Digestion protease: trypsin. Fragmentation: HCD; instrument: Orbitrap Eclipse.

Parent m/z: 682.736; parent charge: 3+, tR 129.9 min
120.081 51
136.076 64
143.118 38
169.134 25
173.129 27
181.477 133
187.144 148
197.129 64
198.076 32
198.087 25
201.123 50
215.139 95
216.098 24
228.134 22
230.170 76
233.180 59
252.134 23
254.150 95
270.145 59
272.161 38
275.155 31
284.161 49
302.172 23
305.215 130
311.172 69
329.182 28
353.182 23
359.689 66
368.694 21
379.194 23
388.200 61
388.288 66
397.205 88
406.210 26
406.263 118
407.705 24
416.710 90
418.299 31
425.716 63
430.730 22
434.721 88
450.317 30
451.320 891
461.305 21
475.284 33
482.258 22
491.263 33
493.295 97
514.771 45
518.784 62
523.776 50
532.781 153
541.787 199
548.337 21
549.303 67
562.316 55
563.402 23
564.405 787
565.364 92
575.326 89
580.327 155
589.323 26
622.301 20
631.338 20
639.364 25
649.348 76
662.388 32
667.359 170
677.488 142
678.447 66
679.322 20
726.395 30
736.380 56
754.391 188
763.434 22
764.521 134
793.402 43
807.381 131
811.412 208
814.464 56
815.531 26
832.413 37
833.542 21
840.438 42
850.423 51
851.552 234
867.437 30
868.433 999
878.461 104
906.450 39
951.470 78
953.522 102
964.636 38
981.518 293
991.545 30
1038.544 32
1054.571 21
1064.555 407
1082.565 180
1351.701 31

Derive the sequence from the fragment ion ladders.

The precursor is at m/z 682.736, its charge is 3+, and its neutral mass is 2045.186 Da.

Reading from the C-terminal end, the y series starts at water plus a proton (19.018):
y1 451.320: +432.302 = K(+304.21)
y2 564.405: +113.085 = L/I
y3 677.488: +113.083 = L/I
y4 764.521: +87.033 = S
y5 851.552: +87.031 = S
y6 964.636: +113.084 = L/I
Spacing between the final y ion and MH+: 1081.56 = an unread stretch

b series | from N-terminus | start H+ (1.007):
b1 406.263: +405.256 = T with the terminal +304.21
b2 493.295: +87.032 = S
b3 580.327: +87.032 = S
b4 667.359: +87.032 = S
b5 754.391: +87.032 = S
b6 811.412: +57.021 = G
b7 868.433: +57.021 = G
b8 981.518: +113.085 = L/I
b9 1082.565: +101.047 = T

The matched peptide reads (+304.21)-TSSSSGGLTISSLLK(+304.21) and has a calculated mass of 2045.187 Da. Note that the steps do not separate L from I.

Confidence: 99%
Identified fragments:
868.43	b7
451.32	y1
564.41	y2
1064.56	b9-H2O
981.52	b8
851.55	y5
811.41	b6
754.39	b5
1082.57	b9
667.36	b4
580.33	b3
187.14	internal-LT-CO
677.49	y3
764.52	y4
305.22	cleaved tag
406.26	b1
953.52	a8
493.30	b2
215.14	internal-LT
254.15	internal-GLT-H2O
649.35	b4-H2O
197.13	internal-LT-H2O
736.38	b5-H2O
562.32	b3-H2O
850.42	b7-H2O
201.12	internal-IS
284.16	internal-TIS-H2O
793.40	b6-H2O
840.44	a7
272.16	internal-GLT
964.64	y6
475.28	b2-H2O
1351.70	b12-H2O
726.40	a5
329.18	internal-GGLT
173.13	internal-IS-CO
639.36	a4
302.17	internal-TIS
228.13	internal-GGL
833.54	y5-H2O
1054.57	a9